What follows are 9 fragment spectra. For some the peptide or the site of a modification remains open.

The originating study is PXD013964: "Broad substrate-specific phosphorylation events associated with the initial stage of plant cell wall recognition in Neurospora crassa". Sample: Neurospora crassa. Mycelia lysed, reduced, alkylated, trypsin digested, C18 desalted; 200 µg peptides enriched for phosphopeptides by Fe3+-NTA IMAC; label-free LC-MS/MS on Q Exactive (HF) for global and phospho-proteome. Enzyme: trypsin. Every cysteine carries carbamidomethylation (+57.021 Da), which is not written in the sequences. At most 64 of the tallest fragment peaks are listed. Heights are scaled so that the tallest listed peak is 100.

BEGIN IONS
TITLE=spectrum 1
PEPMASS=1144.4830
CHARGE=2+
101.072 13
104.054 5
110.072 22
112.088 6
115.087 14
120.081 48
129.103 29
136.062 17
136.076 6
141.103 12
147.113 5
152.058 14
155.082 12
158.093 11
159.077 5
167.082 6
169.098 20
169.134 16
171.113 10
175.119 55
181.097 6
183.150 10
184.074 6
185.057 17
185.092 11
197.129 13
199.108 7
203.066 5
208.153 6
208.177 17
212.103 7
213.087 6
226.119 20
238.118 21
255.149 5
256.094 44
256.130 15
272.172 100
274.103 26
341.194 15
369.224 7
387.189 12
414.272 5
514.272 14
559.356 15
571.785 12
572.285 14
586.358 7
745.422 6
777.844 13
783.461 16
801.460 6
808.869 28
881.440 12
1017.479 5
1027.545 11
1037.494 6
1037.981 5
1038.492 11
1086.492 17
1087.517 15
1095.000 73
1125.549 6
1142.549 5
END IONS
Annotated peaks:
175.119: y1
272.172: y2
881.440: y7
203.066: b2
274.103: b3
387.189: b4
158.093: y1-NH3
255.149: y2-NH3
341.194: y3-H3PO4
783.461: y7-H3PO4
1142.549: y10-H3PO4
571.785: y10-H3PO4 2+
808.869: y14-H3PO4 2+
185.057: b2-H2O
256.094: b3-H2O
1095.000: p-H3PO4 2+
159.077: int SA
104.054: immonium M
112.088: immonium R-NH3
572.285: y10-H3PO4 2+ M+1
Proposed peptides:
* DSAIADMEVDDEDGTRKS(+79.97)PR via the M+1 peak 95%
Modifications: phosphorylation on S18
Share of listed intensity explained: 46%
Organism: Neurospora crassa
Precursor neutral mass: 2286.951 Da (M+1 peak)

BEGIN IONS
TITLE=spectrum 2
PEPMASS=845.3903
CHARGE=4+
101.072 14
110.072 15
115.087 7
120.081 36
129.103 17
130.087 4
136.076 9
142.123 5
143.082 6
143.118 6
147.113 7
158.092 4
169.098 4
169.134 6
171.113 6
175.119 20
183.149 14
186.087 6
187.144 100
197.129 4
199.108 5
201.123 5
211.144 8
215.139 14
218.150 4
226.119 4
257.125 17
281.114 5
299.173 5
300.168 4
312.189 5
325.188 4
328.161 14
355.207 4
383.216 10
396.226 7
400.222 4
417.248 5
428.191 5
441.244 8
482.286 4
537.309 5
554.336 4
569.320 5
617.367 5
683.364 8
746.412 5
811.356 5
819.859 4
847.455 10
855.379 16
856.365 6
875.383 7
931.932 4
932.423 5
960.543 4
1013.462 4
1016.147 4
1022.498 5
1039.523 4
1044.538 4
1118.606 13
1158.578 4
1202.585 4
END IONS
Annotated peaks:
175.119: y1
383.216: y3
482.286: y4
569.320: y5
683.364: y6
215.139: b2
312.189: b3
158.092: y1-NH3
1039.523: y10-H3PO4
1202.585: y11-H3PO4
197.129: b2-H2O
325.188: b6-NH3 2+
187.144: a2
355.207: int PTR
400.222: int VNSV
101.072: immonium Q
110.072: immonium H
136.076: immonium Y
Proposed peptides:
* TIPTRPCQDPTSNETHQLYSTS(+79.97)VNSVAHR via the M+2 peak 30%
* TIPTRPCQDPTSNETHQLYS(+79.97)TSVNSVAHR via the M+2 peak 30%
* TIPTRPCQDPTSNETHQLYST(+79.97)SVNSVAHR via the M+2 peak 20%
Precursor neutral mass: 3377.532 Da (M+2 peak)

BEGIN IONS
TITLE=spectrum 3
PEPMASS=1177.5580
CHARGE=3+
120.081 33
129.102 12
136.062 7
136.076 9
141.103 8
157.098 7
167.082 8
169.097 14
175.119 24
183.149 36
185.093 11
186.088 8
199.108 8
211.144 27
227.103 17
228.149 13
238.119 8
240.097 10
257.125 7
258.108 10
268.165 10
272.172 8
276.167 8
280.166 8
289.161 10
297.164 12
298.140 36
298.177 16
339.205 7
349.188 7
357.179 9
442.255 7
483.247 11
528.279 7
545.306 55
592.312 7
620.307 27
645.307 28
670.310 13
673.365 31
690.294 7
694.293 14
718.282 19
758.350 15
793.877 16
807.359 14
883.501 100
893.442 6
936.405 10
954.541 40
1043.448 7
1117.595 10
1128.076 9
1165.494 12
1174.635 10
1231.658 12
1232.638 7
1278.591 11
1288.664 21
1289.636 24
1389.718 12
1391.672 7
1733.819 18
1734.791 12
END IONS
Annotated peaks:
175.119: y1
276.167: y2
545.306: y5
673.365: y7
883.501: y9
442.255: y9 2+
954.541: y10
1117.595: y11
1174.635: y12
1231.658: y13
1288.664: y14
1389.718: y15
528.279: y5-NH3
258.108: b3-H3PO4
357.179: b4-H3PO4
807.359: b8-H3PO4
141.103: int AP-CO
169.097: int AP
183.149: int PL-CO
186.088: int AN
199.108: int PT
211.144: int PL
257.125: int AAN
268.165: int PLG
280.166: int PLS-H2O
298.177: int PLS
339.205: int APLG
120.081: immonium F
136.076: immonium Y
Proposed peptides:
* S(+79.97)TSVN(+0.98)STFSFAANLFPLSSTTGGGYAPLGAPTATR via the M+1 peak 45%
* STSVNS(+79.97)TFSFAANLFPLSSTTGGGYAPLGAPTATR via the M+2 peak 10%
* S(+79.97)TSVNSTFSFAAN(+0.98)LFPLSSTTGGGYAPLGAPTATR via the M+1 peak 10%
* S(+79.97)TSVNSTFSFAANLFPLSSTTGGGYAPLGAPTATR via the M+2 peak 5%
Precursor neutral mass: 3529.652 Da (M+1 peak)

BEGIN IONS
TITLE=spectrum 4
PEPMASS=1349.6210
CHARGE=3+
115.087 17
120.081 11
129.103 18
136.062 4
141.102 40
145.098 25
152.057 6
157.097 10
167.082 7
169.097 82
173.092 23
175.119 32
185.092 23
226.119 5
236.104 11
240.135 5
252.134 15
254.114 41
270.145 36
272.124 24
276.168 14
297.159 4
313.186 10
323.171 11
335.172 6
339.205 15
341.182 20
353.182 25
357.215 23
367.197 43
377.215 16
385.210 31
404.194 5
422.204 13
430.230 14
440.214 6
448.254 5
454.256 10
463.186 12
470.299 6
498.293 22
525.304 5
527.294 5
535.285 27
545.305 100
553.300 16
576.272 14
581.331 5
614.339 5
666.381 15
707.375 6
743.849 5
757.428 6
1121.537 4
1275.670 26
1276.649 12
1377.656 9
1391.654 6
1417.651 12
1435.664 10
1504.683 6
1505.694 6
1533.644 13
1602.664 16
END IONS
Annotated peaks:
175.119: y1
276.168: y2
377.215: y3
448.254: y4
545.305: y5
367.197: y7 2+
1533.644: y15
173.092: b2
270.145: b3
341.182: b4
527.294: y5-H2O
1435.664: y15-H3PO4
1602.664: y16-H3PO4
252.134: b3-H2O
323.171: b4-H2O
707.375: b8-H2O
145.098: a2
313.186: a4
240.135: int APA
254.114: int PSS-H2O
272.124: int PSS
353.182: int PAPS
385.210: int PSSI
440.214: int PAPSS
463.186: int PYSD
498.293: int PSSII
553.300: int PAPSSI
Proposed peptides:
* TAPAPSSIITSAPYSDLTETLTKS(+79.97)PTSS(+79.97)SSSSTSPATTR via the M+1 peak 30%
* TAPAPSS(+79.97)IITSAPYSDLTETLTKSPTSS(+79.97)SSSSTSPATTR via the M+1 peak 10%
* TAPAPSSIITSAPYSDLTETLTKSPTSS(+79.97)SSSSTS(+79.97)PATTR via the M+1 peak 10%
* TAPAPSSIITS(+79.97)APYSDLTETLTKSPTSS(+79.97)SSSSTSPATTR via the M+1 peak 5%
Precursor neutral mass: 4045.841 Da (M+1 peak)

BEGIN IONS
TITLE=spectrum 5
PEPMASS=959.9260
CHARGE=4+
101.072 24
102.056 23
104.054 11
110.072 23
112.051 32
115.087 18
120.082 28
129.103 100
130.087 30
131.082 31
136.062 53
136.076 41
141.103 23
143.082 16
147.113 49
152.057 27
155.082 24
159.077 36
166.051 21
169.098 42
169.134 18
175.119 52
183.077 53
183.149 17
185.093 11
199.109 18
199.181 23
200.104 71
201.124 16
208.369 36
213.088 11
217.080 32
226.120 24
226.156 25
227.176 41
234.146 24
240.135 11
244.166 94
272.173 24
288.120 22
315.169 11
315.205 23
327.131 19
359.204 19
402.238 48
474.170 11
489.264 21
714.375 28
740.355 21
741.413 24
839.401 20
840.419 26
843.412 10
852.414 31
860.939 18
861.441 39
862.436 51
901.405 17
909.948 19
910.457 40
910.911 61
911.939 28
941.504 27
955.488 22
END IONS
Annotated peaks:
147.113: y1
234.146: y2
402.238: y4
489.264: y5
714.375: y8
955.488: y11
200.104: b2
129.103: y1-H2O
130.087: y1-NH3
840.419: y10-H2O
183.077: b2-NH3
226.120: int PGA
101.072: immonium Q
102.056: immonium E
110.072: immonium H
136.076: immonium Y
Proposed peptides:
* AQSEVTQNGVNYHDDDDLSSPRSPTS(+79.97)PGSPGASPASK via the M+1 peak 10%
* AQSEVTQNGVNYHDDDDLSSPRS(+79.97)PTSPGSPGASPASK via the M+1 peak 10%
* AQSEVTQNGVNYHDDDDLSS(+79.97)PRSPTSPGSPGASPASK via the M+1 peak 10%
* AQSEVT(+79.97)QNGVNYHDDDDLSSPRSPTSPGSPGASPASK via the M+1 peak 5%
Precursor neutral mass: 3835.675 Da (M+1 peak)

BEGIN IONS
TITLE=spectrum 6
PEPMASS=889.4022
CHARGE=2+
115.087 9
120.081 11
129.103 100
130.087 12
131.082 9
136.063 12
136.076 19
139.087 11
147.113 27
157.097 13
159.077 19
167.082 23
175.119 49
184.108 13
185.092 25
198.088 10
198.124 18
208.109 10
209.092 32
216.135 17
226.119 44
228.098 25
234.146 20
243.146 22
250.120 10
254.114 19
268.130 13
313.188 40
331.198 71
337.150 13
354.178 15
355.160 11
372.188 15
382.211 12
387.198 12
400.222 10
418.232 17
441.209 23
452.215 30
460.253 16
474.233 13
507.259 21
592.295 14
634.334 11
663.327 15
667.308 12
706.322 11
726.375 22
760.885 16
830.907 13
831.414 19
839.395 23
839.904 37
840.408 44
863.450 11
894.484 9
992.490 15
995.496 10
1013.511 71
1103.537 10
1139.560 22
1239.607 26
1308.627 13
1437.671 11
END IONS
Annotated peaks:
147.113: y1
234.146: y2
331.198: y3
418.232: y4
592.295: y6
663.327: y7
863.450: y9
992.490: y10
1139.560: y11
634.334: y12 2+
726.375: y14 2+
159.077: b2
129.103: y1-H2O
130.087: y1-NH3
216.135: y2-H2O
313.188: y3-H2O
400.222: y4-H2O
760.885: y15-H3PO4 2+
228.098: b3-H3PO4
452.215: b9-H3PO4 2+
131.082: a2
120.081: immonium F
Proposed peptides:
* SAS(+79.97)PSKFESLASSSPSK via the M+1 peak 98%
Modifications: phosphorylation on S3
Share of listed intensity explained: 40%
Organism: Neurospora crassa
Precursor neutral mass: 1776.790 Da (M+1 peak)
Further peaks fit a co-eluting peptide: NKES(+79.97)PEPPLTMSPDR, charge 2, m/z 889.39; its peaks: y1 175.119, b2 243.146, b3 372.188, y3 387.198, y4 474.233, y6 706.322, y9 1013.511, y11 1239.607

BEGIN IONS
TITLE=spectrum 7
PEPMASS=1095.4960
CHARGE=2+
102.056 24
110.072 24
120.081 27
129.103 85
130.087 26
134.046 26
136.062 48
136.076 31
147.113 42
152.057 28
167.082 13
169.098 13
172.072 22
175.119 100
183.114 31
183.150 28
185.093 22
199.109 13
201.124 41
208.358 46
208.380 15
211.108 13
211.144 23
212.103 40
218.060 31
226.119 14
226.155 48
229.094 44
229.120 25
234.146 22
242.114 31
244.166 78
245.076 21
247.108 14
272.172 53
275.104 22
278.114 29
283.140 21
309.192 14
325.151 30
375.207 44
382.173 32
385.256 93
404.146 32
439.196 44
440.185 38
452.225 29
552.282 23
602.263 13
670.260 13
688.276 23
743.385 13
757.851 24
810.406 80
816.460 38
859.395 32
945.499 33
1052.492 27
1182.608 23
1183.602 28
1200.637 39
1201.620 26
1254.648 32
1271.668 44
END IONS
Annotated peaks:
175.119: y1
385.256: y3
816.460: y8
945.499: y9
218.060: b2
1271.668: y13-H3PO4
688.276: b8-H2O
102.056: immonium E
Proposed peptides:
* GCGTTGTAIASS(+79.97)VESSSGLPIR via the M+2 peak 50%
* GCGTTGTAIAS(+79.97)SVESSSGLPIR via the M+2 peak 20%
Precursor neutral mass: 2188.977 Da (M+2 peak)

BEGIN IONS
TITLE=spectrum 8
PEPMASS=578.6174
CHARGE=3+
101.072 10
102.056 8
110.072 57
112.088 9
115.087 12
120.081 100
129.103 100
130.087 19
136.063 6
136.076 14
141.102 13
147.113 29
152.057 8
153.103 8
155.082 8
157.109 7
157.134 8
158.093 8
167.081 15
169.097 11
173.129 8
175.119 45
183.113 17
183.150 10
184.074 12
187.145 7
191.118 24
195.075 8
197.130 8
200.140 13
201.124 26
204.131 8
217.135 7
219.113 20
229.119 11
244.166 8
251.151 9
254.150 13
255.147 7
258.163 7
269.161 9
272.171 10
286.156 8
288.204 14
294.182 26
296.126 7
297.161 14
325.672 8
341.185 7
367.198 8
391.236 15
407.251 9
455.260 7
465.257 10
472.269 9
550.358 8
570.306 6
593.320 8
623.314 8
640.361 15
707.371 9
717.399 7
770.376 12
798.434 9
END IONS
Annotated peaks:
147.113: y1
294.182: y2
391.236: y3
717.399: y6
407.251: b3
204.131: b3 2+
593.320: b5
297.161: b5 2+
325.672: b6 2+
129.103: y1-H2O
130.087: y1-NH3
623.314: b12-H3PO4 2+
101.072: immonium Q
110.072: immonium H
112.088: immonium R-NH3
120.081: immonium F
Proposed peptides:
* RIHADGTVS(+79.97)PTQPFK 85%
* RIHADGT(+79.97)VSPTQPFK 15%
Modifications: phosphorylation on S9
Share of listed intensity explained: 44%
Organism: Neurospora crassa
Precursor neutral mass: 1732.830 Da

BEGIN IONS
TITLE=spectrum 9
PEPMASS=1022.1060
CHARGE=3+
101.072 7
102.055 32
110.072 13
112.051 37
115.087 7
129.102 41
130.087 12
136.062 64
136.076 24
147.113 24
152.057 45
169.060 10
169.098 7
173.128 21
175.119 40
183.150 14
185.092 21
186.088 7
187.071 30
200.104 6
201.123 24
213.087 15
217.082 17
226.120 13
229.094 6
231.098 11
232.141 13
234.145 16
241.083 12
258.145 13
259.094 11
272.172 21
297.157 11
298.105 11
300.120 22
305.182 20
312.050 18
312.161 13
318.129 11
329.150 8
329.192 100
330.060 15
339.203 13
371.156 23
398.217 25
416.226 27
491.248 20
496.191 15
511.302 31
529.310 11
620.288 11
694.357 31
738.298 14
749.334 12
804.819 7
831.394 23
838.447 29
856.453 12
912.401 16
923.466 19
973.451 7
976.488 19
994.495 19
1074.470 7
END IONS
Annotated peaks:
175.119: y1
232.141: y2
329.192: y3
416.226: y4
529.310: y5
856.453: y8
201.123: b2
398.217: y4-H2O
200.104: y4-NH3 2+
511.302: y5-H2O
838.447: y8-H2O
173.128: a2
300.120: int SET-H2O
318.129: int SET
339.203: int PIQ
101.072: immonium Q
102.055: immonium E
Proposed peptides:
* LSETASSPIQNGTSEANNAS(+79.97)S(+79.97)PTELSPGR via the M+2 peak 25%
* LSETASS(+79.97)PIQNGTSEANNASS(+79.97)PTELSPGR via the M+2 peak 10%
* LSETASS(+79.97)PIQNGTSEANNAS(+79.97)SPTELSPGR via the M+2 peak 5%
* LSETASSPIQNGTSEANNASS(+79.97)PTELS(+79.97)PGR via the M+2 peak 5%
Precursor neutral mass: 3063.296 Da (M+2 peak)